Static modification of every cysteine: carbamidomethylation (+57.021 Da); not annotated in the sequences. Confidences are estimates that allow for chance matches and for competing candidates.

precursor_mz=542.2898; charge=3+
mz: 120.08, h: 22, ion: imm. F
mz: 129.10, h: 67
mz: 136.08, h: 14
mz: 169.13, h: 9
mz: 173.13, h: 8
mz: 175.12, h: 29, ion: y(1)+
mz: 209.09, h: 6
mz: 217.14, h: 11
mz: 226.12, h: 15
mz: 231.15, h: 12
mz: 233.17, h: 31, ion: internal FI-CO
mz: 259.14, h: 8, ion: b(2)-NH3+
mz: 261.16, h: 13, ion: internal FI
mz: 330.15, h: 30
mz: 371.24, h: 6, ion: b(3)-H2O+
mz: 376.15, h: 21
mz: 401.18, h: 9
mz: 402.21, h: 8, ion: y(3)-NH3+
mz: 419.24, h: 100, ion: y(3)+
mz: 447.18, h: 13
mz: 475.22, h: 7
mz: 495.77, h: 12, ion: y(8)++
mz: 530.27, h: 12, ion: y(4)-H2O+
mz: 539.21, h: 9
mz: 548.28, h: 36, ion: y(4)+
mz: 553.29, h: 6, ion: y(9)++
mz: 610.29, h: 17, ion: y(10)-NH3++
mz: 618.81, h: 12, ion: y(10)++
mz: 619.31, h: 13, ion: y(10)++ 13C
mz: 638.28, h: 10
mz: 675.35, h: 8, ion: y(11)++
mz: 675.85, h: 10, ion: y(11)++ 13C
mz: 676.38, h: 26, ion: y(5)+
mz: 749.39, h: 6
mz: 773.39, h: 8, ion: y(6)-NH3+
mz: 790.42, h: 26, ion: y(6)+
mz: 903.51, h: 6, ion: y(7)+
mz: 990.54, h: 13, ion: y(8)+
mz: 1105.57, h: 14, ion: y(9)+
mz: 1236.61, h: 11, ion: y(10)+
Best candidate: KFIMDSLNKEPFR (very strong, 99%)
Modified residues: none
Intensity explained: 64%
Bonds covered: 10 of 12
Species: Homo sapiens
Neutral mass: 1623.848 Da
Stretches of unproven order: K1-F2, P11-F12

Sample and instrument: Species sampled: Homo sapiens. The spectra were recorded with HCD fragmentation.